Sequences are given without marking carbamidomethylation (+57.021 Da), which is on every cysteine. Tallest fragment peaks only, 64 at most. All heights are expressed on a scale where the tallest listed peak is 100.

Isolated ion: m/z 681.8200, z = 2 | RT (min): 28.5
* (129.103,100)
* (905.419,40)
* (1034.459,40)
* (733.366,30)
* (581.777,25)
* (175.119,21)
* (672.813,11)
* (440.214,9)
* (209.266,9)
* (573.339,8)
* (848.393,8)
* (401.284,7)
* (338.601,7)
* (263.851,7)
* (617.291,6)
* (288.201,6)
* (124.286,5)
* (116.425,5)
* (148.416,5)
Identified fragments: y1 (175.12), y2 (288.20), y3 (401.28), b4-H2O (440.21), y5 (573.34), y10^2 (581.78), y11^2 (617.29), precursor-H2O^2 (672.81), y6 (733.37), y7 (848.39), y8 (905.42), y9 (1034.46)
Top hit: EAKEGDCGDILR
Confidence in the match: 99%
Mods: only the fixed ones
Calculated mass: 1361.6245 Da
Mass error: +0.7 ppm
Bond coverage: 10 of 11
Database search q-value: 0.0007
Protein: Thialysine N-epsilon-acetyltransferase (SAT2, Q96F10)
Taxon: Homo sapiens
Order taken from the database: G8-D9

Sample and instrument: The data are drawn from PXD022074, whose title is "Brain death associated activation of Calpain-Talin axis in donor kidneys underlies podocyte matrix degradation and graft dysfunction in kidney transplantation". Source organism: Homo sapiens. Protease for the digest: trypsin. The mass spectrometer used for acquisition was Q Exactive HF.